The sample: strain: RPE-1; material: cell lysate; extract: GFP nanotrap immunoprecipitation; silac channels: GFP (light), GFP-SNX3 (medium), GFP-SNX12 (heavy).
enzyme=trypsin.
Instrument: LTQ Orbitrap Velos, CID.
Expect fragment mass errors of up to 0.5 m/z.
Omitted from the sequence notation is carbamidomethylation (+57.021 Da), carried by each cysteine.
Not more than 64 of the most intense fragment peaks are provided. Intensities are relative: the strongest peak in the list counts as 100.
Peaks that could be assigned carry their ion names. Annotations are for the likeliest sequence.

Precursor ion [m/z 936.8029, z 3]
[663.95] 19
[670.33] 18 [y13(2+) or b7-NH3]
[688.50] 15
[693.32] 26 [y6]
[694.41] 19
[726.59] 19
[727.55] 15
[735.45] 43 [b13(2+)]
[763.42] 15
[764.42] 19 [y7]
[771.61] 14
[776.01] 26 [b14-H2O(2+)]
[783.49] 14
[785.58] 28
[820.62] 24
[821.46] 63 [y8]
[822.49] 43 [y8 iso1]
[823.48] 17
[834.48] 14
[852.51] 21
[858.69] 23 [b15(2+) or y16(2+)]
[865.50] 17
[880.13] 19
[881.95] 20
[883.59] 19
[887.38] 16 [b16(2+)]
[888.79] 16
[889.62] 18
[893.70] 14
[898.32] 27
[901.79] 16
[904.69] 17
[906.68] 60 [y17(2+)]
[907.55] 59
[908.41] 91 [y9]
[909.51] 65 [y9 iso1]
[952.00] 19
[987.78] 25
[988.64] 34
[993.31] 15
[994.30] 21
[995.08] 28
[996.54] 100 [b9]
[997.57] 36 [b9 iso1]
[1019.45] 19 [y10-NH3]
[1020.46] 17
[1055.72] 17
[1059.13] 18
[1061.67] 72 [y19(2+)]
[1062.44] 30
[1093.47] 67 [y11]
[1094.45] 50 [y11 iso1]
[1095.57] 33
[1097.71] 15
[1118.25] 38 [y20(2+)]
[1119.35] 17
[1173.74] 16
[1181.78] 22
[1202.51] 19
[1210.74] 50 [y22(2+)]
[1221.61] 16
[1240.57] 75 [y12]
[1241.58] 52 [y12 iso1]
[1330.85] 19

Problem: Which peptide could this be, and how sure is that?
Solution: SGPFGQIFR[Label:13C(6)]PDNFVFGQSGAGNNWAK[Label:2H(4)] [99%]